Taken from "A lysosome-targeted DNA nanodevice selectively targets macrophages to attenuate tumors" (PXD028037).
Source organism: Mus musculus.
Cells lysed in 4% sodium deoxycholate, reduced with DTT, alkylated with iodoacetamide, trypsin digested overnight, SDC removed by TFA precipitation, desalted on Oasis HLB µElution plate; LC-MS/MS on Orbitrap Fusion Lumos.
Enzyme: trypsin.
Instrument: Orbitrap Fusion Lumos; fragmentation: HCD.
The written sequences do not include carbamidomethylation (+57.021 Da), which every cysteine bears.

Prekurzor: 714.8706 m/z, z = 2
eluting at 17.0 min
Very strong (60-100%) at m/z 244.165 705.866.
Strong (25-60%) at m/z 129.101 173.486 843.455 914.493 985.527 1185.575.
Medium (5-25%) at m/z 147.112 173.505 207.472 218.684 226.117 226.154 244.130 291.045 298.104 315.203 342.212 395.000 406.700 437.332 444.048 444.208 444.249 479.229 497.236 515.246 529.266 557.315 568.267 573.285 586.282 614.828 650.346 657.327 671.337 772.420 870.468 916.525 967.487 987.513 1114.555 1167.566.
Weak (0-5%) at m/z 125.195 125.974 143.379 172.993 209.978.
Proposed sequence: EADKAAAAKEEAPK - 99%
Mods: none; Formula: C60H101N17O23; Calculated monoisotopic mass: 1427.7256 Da; Explained intensity: 76%; Cleavages seen: 12 of 13; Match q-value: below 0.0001; Species: Mus musculus; Order taken from the database: A8-K9
Fragment annotation: 129.101 -> y1-H2O, 147.112 -> y1, 226.154 -> y2-H2O, 244.130 -> internal DK, 244.165 -> y2, 298.104 -> b3-H2O, 315.203 -> y3, 342.212 -> internal KAAA, 444.208 -> b4, 444.249 -> y4, 497.236 -> b5-H2O, 515.246 -> b5, 557.315 -> y11^2, 568.267 -> b6-H2O, 573.285 -> y5, 586.282 -> b6, 614.828 -> y12^2, 650.346 -> y13^2, 657.327 -> b7, 705.866 -> prec-H2O^2, 772.420 -> y7, 843.455 -> y8, 914.493 -> y9, 967.487 -> b10-H2O, 985.527 -> y10, 1167.566 -> b12-H2O, 1185.575 -> b12